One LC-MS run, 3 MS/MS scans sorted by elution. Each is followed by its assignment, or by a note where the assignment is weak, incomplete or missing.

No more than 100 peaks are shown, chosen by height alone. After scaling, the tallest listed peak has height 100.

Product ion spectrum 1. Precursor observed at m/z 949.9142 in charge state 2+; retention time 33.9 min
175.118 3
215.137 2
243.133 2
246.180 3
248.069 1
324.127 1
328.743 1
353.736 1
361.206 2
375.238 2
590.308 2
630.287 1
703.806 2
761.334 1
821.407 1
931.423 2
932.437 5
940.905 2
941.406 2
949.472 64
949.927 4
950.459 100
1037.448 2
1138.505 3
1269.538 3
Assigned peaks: 246.180 y2+ +VK | 361.206 y3+ +N[Deamidated] | 590.308 y5+ +TQ | 1037.448 y9+ | 1138.505 y10+ +T | 1269.538 y11+ +M | 703.806 y12++ +H | 243.133 b2+ +EI | 630.287 b5+ +YSH | 761.334 b6+ +M | 215.137 a2+ | 940.905 p-H2O++ | 941.406 p-H2O++ isotope
First choice: EIYSHMTC[Carbamidomethyl]ATDTQN[Deamidated]VK
Certainty: 98%
Molecular formula: C78H123N21O30S2
Theoretical neutral mass: 1897.8186 Da
Matched intensity: 12%
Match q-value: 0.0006

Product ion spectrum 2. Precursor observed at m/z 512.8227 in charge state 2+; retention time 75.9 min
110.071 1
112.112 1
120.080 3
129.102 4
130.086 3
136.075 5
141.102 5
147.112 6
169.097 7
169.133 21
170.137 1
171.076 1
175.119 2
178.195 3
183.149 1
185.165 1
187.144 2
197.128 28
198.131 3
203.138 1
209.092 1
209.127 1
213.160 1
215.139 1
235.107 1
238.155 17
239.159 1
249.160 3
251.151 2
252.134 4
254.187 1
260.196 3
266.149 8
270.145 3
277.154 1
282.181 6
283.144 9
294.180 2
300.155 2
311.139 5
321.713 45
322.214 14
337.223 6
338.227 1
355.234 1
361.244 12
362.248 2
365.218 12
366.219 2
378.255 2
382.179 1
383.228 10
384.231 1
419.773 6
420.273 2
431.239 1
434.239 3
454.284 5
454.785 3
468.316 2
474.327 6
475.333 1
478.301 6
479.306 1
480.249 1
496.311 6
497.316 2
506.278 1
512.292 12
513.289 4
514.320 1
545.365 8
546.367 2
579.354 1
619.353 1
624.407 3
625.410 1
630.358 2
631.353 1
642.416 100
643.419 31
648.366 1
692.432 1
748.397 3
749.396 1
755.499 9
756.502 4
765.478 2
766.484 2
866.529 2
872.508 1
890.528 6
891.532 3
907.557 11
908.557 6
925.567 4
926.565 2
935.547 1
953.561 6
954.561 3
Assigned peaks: 147.112 y1+ +K | 260.196 y2+ +L | 361.244 y3+ +T | 474.327 y4+ +I | 545.365 y5+ +A | 642.416 y6+ +P | 321.713 y6++ | 755.499 y7+ +L | 378.255 y7++ | 419.773 y8++ +T[Dehydrated] | 925.567 y9+ +S | 270.145 b3+ +VST[Dehydrated] | 383.228 b4+ +L | 129.102 y1-H2O+ | 130.086 y1-NH3+ | 624.407 y6-H2O+ | 907.557 y9-H2O+ | 454.284 y9-H2O++ | 169.097 b2-H2O+ | 252.134 b3-H2O+ | 365.218 b4-H2O+ | 355.234 a4+ | 169.133 internal T[Dehydrated]L-CO | 171.076 internal ST[Dehydrated] | 187.144 internal IT-CO | 197.128 internal T[Dehydrated]L | 215.139 internal IT | 282.181 internal LPA | 294.180 internal T[Dehydrated]LP | 496.311 internal PAITL | 170.137 internal T[Dehydrated]L-CO isotope | 198.131 internal T[Dehydrated]L isotope | 322.214 y6++ isotope | 362.248 y3+ isotope | 366.219 b4-H2O+ isotope | 384.231 b4+ isotope | 420.273 y8++ isotope | 454.785 y9-H2O++ isotope | 475.333 y4+ isotope | 497.316 internal PAITL isotope | 546.367 y5+ isotope | 625.410 y6-H2O+ isotope | 643.419 y6+ isotope | 756.502 y7+ isotope | 908.557 y9-H2O+ isotope | 926.565 y9+ isotope
First choice: VST[Dehydrated]LPAITLK
Certainty: 60%
Lower-ranked matches: VS[Dehydrated]TLPAITLK (30%)
The peaks do not settle the modification site.

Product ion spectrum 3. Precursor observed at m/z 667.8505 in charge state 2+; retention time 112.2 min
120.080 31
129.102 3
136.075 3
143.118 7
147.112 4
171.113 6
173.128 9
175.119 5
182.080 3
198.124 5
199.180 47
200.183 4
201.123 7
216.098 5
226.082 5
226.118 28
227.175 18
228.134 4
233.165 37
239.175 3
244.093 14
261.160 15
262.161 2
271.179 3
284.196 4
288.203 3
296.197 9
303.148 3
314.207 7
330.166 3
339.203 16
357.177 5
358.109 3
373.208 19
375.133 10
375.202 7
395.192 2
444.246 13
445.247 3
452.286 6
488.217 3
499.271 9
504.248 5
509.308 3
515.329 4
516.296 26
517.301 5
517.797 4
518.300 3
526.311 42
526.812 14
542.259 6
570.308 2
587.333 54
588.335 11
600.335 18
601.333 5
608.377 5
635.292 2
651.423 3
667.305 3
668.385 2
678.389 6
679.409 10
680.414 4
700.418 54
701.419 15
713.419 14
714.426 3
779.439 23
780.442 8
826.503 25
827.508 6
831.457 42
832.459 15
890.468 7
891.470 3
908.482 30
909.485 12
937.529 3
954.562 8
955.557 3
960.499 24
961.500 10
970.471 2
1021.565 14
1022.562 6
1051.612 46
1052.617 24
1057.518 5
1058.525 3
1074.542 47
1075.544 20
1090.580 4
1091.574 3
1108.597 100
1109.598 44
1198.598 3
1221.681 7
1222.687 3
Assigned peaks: 516.296 y4+ | 587.333 y5+ +A | 700.418 y6+ +I | 831.457 y7+ +M | 960.499 y8+ +E | 1074.542 y9+ +N | 261.160 b2+ +FL | 375.202 b3+ +N | 504.248 b4+ +E | 303.148 y2-NH3+ | 499.271 y4-NH3+ | 570.308 y5-NH3+ | 1057.518 y9-NH3+ | 233.165 a2+ | 357.177 internal LNE | 375.133 internal NEM | 488.217 internal LNEM | 120.080 imm(F) | 262.161 b2+ isotope | 517.301 y4+ isotope | 518.300 y4+ 2nd isotope | 588.335 y5+ isotope | 701.419 y6+ isotope | 832.459 y7+ isotope | 961.500 y8+ isotope | 1058.525 y9-NH3+ isotope | 1075.544 y9+ isotope
First choice: FLNEMIAPVMR[Methyl]
Certainty: 75%
Lower-ranked matches: anything else (25%)

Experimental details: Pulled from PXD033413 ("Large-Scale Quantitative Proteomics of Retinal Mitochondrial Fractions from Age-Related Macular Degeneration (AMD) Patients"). Taxon: Homo sapiens. Conditions of this sample: material: retinal pigment epithelium, organelle-enriched fraction; clinical group: no AMD (Minnesota Grading System stage 1). Digestion: trypsin. Data acquired on Orbitrap Fusion Lumos.